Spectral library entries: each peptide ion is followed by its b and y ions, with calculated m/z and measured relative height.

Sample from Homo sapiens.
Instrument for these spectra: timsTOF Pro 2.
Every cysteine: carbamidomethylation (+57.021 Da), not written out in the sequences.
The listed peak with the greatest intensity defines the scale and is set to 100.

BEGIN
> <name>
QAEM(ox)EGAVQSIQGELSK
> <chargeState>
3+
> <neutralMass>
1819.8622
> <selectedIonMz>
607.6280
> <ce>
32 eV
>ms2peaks
347.229 = 30 = y3
476.181 = 35 = b4
476.271 = 7 = y4
533.293 = 100 = y5
580.320 = 15 = y11²⁺
605.224 = 20 = b5
608.830 = 21 = y12²⁺
661.352 = 32 = y6
662.245 = 15 = b6
673.352 = 52 = y13²⁺
733.282 = 26 = b7
774.436 = 8 = y7
832.351 = 7 = b8
861.468 = 43 = y8
960.409 = 43 = b9
989.526 = 8 = y9
1047.441 = 13 = b10
1088.595 = 28 = y10
END

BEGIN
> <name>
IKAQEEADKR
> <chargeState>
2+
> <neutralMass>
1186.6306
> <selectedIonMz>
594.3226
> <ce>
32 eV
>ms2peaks
441.282 = 83 = b4
570.325 = 42 = b5
747.363 = 96 = y6
885.431 = 51 = b8
946.459 = 100 = y8
END

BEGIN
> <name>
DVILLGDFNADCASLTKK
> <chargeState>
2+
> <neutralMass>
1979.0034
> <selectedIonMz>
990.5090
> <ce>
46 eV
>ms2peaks
328.187 = 59 = b3
376.255 = 42 = y3
441.271 = 98 = b4
554.355 = 42 = b5
576.372 = 20 = y5
611.376 = 46 = b6
807.439 = 76 = y7
987.515 = 100 = b9
1058.552 = 86 = b10
1369.642 = 37 = y12
1426.663 = 17 = y13
1539.747 = 36 = y14
END

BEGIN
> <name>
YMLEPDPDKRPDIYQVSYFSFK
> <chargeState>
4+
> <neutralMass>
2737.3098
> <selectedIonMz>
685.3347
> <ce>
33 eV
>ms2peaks
294.181 = 31 = y2
295.111 = 29 = b2
381.213 = 16 = y3
389.692 = 21 = y6²⁺
408.195 = 18 = b3
528.282 = 41 = y4
537.238 = 34 = b4
691.345 = 49 = y5
747.369 = 100 = y12²⁺
749.317 = 16 = b6
778.377 = 34 = y6
785.882 = 8 = b13²⁺
877.445 = 31 = y7
889.467 = 52 = y14²⁺
931.443 = 8 = b15²⁺
995.507 = 34 = y16²⁺
1053.021 = 16 = y17²⁺
1101.547 = 7 = y18²⁺
1168.567 = 14 = y9
END

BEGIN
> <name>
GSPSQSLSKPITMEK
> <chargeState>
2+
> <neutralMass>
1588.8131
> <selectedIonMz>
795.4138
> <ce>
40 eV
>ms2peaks
242.114 = 12 = b3
276.155 = 33 = y2
329.146 = 71 = b4
407.196 = 71 = y3
457.204 = 35 = b5
508.244 = 26 = y4
544.236 = 51 = b6
621.328 = 13 = y5
657.320 = 12 = b7
718.380 = 100 = y6
744.352 = 62 = b8
846.475 = 55 = y7
872.447 = 54 = b9
933.507 = 12 = y8
1046.591 = 34 = y9
1082.584 = 28 = b11
1133.623 = 94 = y10
1183.632 = 53 = b12
1261.682 = 49 = y11
1314.672 = 29 = b13
1348.714 = 12 = y12
1443.715 = 13 = b14
END

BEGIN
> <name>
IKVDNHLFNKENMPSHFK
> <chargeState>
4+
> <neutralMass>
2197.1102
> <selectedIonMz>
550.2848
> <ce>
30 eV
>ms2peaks
294.181 = 61 = y2
341.255 = 82 = b3
431.240 = 83 = y3
456.282 = 86 = b4
518.272 = 16 = y4
541.293 = 64 = b9²⁺
570.325 = 73 = b5
615.325 = 86 = y5
616.298 = 52 = y10²⁺
707.383 = 35 = b6
746.365 = 100 = y6
746.374 = 51 = y12²⁺
820.468 = 31 = b7
860.408 = 66 = y7
871.925 = 78 = y14²⁺
929.439 = 29 = y15²⁺
978.973 = 16 = y16²⁺
989.451 = 14 = y8
1081.579 = 34 = b9
1117.546 = 14 = y9
1209.674 = 34 = b10
1378.657 = 52 = y11
END

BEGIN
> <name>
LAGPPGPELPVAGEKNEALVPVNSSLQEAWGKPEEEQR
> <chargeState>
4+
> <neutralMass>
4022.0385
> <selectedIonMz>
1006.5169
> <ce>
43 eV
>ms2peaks
493.277 = 39 = b6
561.263 = 94 = y4
679.820 = 25 = y11²⁺
787.358 = 43 = y6
864.452 = 14 = b18²⁺
920.994 = 94 = b19²⁺
944.445 = 43 = y16²⁺
970.528 = 31 = b20²⁺
972.474 = 26 = y8
1042.506 = 12 = y18²⁺
1092.040 = 83 = y19²⁺
1099.615 = 62 = b12
1148.582 = 35 = y20²⁺
1156.636 = 18 = b13
1184.101 = 100 = y21²⁺
1229.591 = 74 = y10
1248.622 = 13 = y22²⁺
1358.634 = 12 = y11
END

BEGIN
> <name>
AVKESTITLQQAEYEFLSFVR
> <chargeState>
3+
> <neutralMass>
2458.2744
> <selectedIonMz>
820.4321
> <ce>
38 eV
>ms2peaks
515.282 = 58 = b5
621.372 = 100 = y5
729.414 = 27 = b7
768.440 = 16 = y6
830.462 = 24 = b8
897.483 = 29 = y7
1016.523 = 11 = y17²⁺
1060.546 = 62 = y8
1260.626 = 27 = y10
END